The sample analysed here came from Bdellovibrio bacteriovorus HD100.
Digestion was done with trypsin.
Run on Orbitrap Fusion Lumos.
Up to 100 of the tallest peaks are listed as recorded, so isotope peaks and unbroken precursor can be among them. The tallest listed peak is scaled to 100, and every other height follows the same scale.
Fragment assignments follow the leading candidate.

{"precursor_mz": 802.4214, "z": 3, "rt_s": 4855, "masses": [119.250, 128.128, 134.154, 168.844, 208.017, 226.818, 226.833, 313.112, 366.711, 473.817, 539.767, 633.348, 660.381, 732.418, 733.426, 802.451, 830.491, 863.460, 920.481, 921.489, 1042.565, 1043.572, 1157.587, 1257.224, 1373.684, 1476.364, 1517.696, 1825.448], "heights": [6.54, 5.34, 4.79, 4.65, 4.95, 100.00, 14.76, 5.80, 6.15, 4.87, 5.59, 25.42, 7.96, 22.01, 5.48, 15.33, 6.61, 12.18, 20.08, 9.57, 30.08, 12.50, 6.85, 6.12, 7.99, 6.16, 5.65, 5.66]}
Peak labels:
  660.381 y5
  830.491 y7 +AV
  1042.565 y9 +PD
  1157.587 y10 +D
  633.348 b3 +(+304.21)-QAE
  732.418 b4 +V
  863.460 b5 +M
  920.481 b6 +G
  128.128 reporter
  134.154 reporter
  733.426 b4 13C
  921.489 b6 13C
  1043.572 y9 13C
Peptide: (+304.21)-QAEVMGIGGTDPDAVMLIQR [90%]
Elemental formula: C96[13C]7H174N26[15N]2O33S2
From protein: Fido domain-containing protein (Bd2033, Q6MLH7)
Protein's organism: Bdellovibrio bacteriovorus
Residues whose order the peaks leave open: Q1-E3, I7-T10, P12-D13, A14-V15, M16-R20